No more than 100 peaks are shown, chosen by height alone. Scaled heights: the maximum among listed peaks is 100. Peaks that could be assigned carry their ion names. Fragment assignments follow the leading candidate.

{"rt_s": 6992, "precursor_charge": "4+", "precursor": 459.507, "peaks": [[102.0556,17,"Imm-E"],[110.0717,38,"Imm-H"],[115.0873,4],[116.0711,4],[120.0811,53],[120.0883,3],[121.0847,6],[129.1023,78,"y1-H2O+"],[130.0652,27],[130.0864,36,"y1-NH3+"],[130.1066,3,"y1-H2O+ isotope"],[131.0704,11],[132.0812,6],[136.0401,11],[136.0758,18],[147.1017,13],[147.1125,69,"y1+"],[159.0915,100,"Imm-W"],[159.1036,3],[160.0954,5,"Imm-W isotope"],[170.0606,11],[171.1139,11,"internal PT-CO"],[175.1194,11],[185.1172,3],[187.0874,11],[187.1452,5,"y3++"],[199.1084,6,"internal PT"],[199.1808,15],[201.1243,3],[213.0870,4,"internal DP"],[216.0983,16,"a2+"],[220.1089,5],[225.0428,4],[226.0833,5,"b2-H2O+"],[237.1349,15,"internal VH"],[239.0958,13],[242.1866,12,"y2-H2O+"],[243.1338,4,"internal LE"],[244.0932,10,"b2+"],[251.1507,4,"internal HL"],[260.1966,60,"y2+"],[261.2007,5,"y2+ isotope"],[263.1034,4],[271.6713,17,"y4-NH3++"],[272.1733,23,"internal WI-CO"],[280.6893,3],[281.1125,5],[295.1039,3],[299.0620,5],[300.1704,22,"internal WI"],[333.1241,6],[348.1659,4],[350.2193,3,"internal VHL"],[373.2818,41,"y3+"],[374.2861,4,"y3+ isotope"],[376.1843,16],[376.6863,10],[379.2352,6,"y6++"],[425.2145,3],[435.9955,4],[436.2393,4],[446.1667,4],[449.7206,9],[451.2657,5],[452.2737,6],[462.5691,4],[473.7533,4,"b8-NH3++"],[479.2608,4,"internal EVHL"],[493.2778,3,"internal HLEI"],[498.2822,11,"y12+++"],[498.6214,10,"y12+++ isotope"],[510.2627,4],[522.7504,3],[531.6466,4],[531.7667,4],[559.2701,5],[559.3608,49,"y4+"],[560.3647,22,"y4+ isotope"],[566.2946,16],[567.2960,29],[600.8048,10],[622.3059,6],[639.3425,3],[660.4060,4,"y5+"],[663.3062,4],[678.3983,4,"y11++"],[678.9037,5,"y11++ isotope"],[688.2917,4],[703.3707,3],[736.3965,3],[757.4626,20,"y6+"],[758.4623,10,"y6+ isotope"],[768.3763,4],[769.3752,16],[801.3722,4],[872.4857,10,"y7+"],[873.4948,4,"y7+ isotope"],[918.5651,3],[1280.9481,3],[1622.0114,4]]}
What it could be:
* NEVHLEIKDPTWIIK (99%)
Molecular formula: C85H135N21O24 | Monoisotopic mass: 1833.9989 Da | Matched intensity: 62% | Protein: Neuronal cell adhesion molecule (NRCAM, F6V7H4) | Observed mass: 1833.999 Da

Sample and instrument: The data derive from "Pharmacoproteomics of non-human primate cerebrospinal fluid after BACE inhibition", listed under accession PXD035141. This one is from Macaca mulatta. The sample: material: cerebrospinal fluid. Digested with trypsin. The peptide ions were fragmented by HCD; the mass spectrometer was Q Exactive.